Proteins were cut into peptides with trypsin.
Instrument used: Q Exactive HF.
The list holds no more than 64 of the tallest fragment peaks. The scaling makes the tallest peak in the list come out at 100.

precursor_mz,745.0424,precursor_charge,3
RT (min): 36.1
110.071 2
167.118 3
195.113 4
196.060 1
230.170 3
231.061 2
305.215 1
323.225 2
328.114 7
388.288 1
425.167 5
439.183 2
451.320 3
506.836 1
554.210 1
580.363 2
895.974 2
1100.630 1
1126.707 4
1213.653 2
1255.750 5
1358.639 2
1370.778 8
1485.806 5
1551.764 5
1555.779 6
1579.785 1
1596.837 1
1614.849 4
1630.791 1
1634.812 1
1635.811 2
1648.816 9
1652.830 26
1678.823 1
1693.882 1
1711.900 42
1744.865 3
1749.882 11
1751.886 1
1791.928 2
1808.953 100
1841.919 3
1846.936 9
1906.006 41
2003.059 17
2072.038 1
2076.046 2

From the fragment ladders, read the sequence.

A precursor at m/z 745.0424 with charge 3+ means a neutral mass of 2232.105 Da.

With water plus a proton (19.018) as the starting point, the y ladder from the C-terminus reads:
y1 451.320: +432.302 = K(+304.21)
y2 580.363: +129.043 = E
y4 1126.707: +546.344 = a gap (could be K(+304.21) + N, in either order)
y5 1255.750: +129.043 = E
y6 1370.778: +115.028 = D
y7 1485.806: +115.028 = D
y8 1614.849: +129.043 = E
y9 1711.900: +97.051 = P
y10 1808.953: +97.053 = P
y11 1906.006: +97.053 = P
y12 2003.059: +97.053 = P
Beyond the last y ion, up to the whole peptide (MH+): 230.05 = possibly D + D

We read the b series from the N-terminus, starting from a proton (1.007):
b2 231.061: +230.054 = possibly D + D
b3 328.114: +97.053 = P
b4 425.167: +97.053 = P

That gives (230.054 Da)PPPPEDDE(546.344 Da)EK[TMTpro]; these steps do not settle the rest.

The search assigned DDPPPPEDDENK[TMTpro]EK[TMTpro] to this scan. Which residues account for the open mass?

The gap of 230.054 is DD, calculated 230.054.
The gap of 546.344 is NK[TMTpro], calculated 546.345.
Its calculated mass is 2232.104 Da, and the precursor gives 2232.105.

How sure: 99%
Marked peaks: 451.320 = y(1)+, 580.363 = y(2)+, 506.836 = y(3)++, 1126.707 = y(4)+, 1255.750 = y(5)+, 1370.778 = y(6)+, 1485.806 = y(7)+, 1614.849 = y(8)+, 1711.900 = y(9)+, 1808.953 = y(10)+, 1906.006 = y(11)+, 2003.059 = y(12)+, 231.061 = b(2)+, 328.114 = b(3)+, 425.167 = b(4)+, 1596.837 = y(8)-H2O+, 1693.882 = y(9)-H2O+, 1791.928 = y(10)-NH3+, 895.974 = y(10)-H2O++, 167.118 = internal-PP-CO, 195.113 = internal-PP, 439.183 = internal-PPED, 554.210 = internal-PPEDD, 305.215 = cleaved tag